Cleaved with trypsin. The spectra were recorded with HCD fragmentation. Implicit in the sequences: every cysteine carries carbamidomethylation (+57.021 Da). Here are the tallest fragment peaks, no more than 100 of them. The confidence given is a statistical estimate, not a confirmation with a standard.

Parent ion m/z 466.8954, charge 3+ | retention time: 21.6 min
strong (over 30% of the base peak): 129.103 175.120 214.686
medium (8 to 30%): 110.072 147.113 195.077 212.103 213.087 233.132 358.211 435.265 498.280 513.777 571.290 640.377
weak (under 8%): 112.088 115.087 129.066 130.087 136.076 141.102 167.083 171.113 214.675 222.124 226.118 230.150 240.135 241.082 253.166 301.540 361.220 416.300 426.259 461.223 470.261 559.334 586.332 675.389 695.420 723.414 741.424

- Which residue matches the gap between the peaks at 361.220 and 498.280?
  Taking the difference yields 137.060, in agreement with histidine (H), residue mass 137.059.

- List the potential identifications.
  QEDSGLRDHSVR
Reliability: 0.99

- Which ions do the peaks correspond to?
  y1+ +R (175.12), y3+ +SV (361.22), y4+ +H (498.28), y8++ (470.26), y9++ +S (513.78), y10++ +D (571.29), b2-NH3+ (241.08), precursor-NH3+++ (461.22), imm H (110.07), imm R-NH3 (112.09)

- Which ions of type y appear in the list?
  y1, y3, y4, y8, y9 and y10.

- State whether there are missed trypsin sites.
  1 missed: after R7.

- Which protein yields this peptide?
  Lipid droplet-regulating VLDL assembly factor AUP1 (AUP1, Q9Y679, Homo sapiens), residues 79 to 90.

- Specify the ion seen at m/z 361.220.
  The signal at m/z 361.220 is annotated y3+: the last 3 residues (SVR), charge 1+.